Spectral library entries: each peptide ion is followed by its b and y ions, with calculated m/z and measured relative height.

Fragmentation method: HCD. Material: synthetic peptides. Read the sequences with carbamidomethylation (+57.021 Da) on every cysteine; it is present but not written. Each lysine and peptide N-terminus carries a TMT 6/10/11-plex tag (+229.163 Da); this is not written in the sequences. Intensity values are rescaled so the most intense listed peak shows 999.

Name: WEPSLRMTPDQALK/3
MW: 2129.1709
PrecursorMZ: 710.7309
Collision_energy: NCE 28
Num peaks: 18
376.276 200 y1
416.250 90 b1
450.771 40 y6^2
489.360 70 y2
499.785 60 b6^2
545.292 240 b2
560.397 60 y3
565.305 30 b7^2
615.829 40 b8^2
688.456 420 y4
721.869 999 b10^2
729.377 40 b4
785.898 50 b11^2
793.450 370 y12^2
821.416 30 b12^2
857.972 90 y13^2
877.958 50 b13^2
900.535 100 y6

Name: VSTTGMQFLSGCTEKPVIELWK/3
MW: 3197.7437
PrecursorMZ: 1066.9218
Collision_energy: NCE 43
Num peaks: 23
329.239 849 b1
376.276 999 y1
416.271 519 b2
517.318 400 b3
562.355 779 y2
618.366 300 b4
675.387 699 b5
735.976 60 y8^2
804.482 280 y4
806.428 470 b6
851.021 20 y10^2
917.566 180 y5
934.487 609 b7
1003.063 30 y13^2
1016.634 50 y6
1043.539 80 b15^2
1081.555 300 b8
1113.687 390 y7
1141.600 30 b17^2
1194.639 150 b9
1281.671 50 b10
1338.693 40 b11
1728.813 20 b14

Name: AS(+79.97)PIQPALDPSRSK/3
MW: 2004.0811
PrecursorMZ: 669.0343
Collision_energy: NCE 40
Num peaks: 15
301.207 90 b1
310.208 10 y3^2
353.724 10 y4^2
376.276 70 y1
402.250 999 y5^2
463.308 80 y2
468.206 40 b2
600.351 70 y9^2
664.380 20 y10^2
678.343 30 b4
769.449 50 y12^2
803.494 150 y5
806.401 20 b5
918.521 10 y6
1199.695 50 y9

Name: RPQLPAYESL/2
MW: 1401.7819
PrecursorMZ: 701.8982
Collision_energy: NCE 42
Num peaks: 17
132.102 390 y1
219.134 440 y2
348.177 20 y3
386.271 380 b1
411.263 819 b5^2
446.782 999 b6^2
483.324 90 b2
528.314 470 b7^2
592.835 410 b8^2
611.383 160 b3
636.351 60 b9^2
679.330 50 y6
724.467 210 b4
821.519 50 b5
892.557 450 b6
1055.620 100 b7
1184.662 90 b8

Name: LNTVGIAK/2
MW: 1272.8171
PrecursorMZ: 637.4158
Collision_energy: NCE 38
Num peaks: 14
343.254 579 b1
376.276 509 y1
447.313 649 y2
457.297 440 b2
558.345 599 b3
560.397 160 y3
617.418 999 y4
657.413 400 b4
714.435 430 b5
716.487 370 y5
817.534 250 y6
827.519 380 b6
898.556 170 b7
931.577 480 y7

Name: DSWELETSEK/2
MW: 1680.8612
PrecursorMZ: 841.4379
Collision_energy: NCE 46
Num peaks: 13
345.197 999 b1
376.276 310 y1
432.229 829 b2
505.318 80 y2
592.350 120 y3
618.308 370 b3
693.398 90 y4
747.351 719 b4
822.441 40 y5
860.435 140 b5
935.525 30 y6
989.478 100 b6
1090.525 10 b7

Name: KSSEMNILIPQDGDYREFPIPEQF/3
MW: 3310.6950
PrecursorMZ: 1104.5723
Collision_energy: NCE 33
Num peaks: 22
166.086 20 y1
294.145 80 y2
445.771 40 b4^2
511.291 50 b5^2
520.240 200 y4
568.313 759 b6^2
587.428 20 b1
624.855 999 b7^2
681.397 959 b8^2
730.377 10 y6
737.939 160 b9^2
890.535 20 b4
1021.575 20 b5
1135.618 50 b6
1248.702 50 b7
1325.652 60 y10
1340.196 20 b19^2
1361.786 80 b8
1396.738 30 b20^2
1474.870 60 b9
1497.701 30 y12
1837.839 70 y15

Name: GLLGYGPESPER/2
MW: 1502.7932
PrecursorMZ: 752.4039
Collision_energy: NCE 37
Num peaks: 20
175.119 999 y1
287.192 599 b1
304.162 20 y2
400.276 919 b2
401.214 290 y3
488.246 919 y4
513.360 569 b3
570.381 629 b4
617.289 40 y5
714.342 130 y6
733.445 460 b5
771.363 260 y7
790.466 549 b6
887.519 20 b7
934.427 100 y8
991.448 360 y9
1016.561 210 b8
1103.593 120 b9
1104.532 250 y10
1217.616 50 y11

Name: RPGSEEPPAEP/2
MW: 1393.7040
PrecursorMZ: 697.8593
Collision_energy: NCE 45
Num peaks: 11
116.071 420 y1
378.714 190 b5^2
386.271 150 b1
413.203 50 y4
443.235 240 b6^2
491.761 999 b7^2
510.256 70 y5
540.288 170 b8^2
575.806 70 b9^2
756.420 130 b5
885.463 200 b6

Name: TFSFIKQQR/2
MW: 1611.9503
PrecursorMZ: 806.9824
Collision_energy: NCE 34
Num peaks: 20
175.119 989 y1
303.178 220 y2
331.218 999 b1
431.236 220 y3
451.293 70 y5^2
478.286 490 b2
565.318 699 b3
568.343 50 y7^2
591.868 190 b6^2
655.897 210 b7^2
712.387 939 b4
719.927 200 b8^2
788.494 330 y4
825.471 599 b5
901.578 250 y5
1048.646 290 y6
1135.678 589 y7
1182.729 100 b6
1282.747 959 y8
1310.787 110 b7

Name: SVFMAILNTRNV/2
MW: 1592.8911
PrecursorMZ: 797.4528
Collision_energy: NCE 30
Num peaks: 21
232.129 110 y2
317.202 799 b1
388.230 80 y3
416.271 959 b2
489.278 130 y4
563.339 679 b3
603.321 230 y5
681.892 999 b10^2
694.380 539 b4
716.405 420 y6
738.913 699 b11^2
765.417 849 b5
829.489 300 y7
878.501 869 b6
900.526 500 y8
991.585 509 b7
1031.567 420 y9
1105.628 150 b8
1178.635 879 y10
1206.675 120 b9
1277.703 410 y11

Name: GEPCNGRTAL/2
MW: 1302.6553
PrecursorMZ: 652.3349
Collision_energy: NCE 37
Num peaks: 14
132.102 60 y1
203.139 100 y2
287.192 160 b1
304.187 40 y3
416.234 999 b2
500.745 420 b7^2
513.287 70 b3
551.269 60 b8^2
586.788 200 b9^2
631.352 50 y6
673.318 220 b4
787.361 180 b5
844.382 150 b6
888.436 789 y8

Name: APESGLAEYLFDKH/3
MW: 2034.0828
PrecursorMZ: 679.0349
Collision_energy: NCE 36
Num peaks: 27
156.077 470 y1
257.171 240 y2^2
301.207 320 b1
314.684 140 y3^2
388.219 300 y4^2
444.761 200 y5^2
513.335 629 y2
526.292 100 y6^2
527.303 150 b3
590.814 50 y7^2
614.335 70 b4
626.332 40 y8^2
628.362 460 y3
671.356 999 b5
775.430 789 y4
784.440 569 b6
855.477 370 b7
867.949 40 y13^2
888.514 340 y5
940.514 150 b13^2
984.520 729 b8
1051.577 180 y6
1147.583 220 b9
1180.620 70 y7
1251.657 50 y8
1260.667 50 b10
1522.763 40 b12

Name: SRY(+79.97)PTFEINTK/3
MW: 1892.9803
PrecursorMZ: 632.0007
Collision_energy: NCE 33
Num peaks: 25
237.155 40 b2^2
296.187 10 y3^2
352.729 30 y4^2
358.670 90 b3^2
376.276 250 y1
407.197 20 b4^2
417.250 10 y5^2
457.720 60 b5^2
473.303 10 b2
477.323 320 y2
531.255 140 b6^2
591.366 829 y3
595.776 999 b7^2
652.318 500 b8^2
704.450 320 y4
709.339 310 b9^2
716.333 20 b3
759.863 50 b10^2
833.493 90 y5
914.433 20 b5
980.561 30 y6
1061.502 20 b6
1178.662 20 y8
1190.544 60 b7
1303.629 20 b8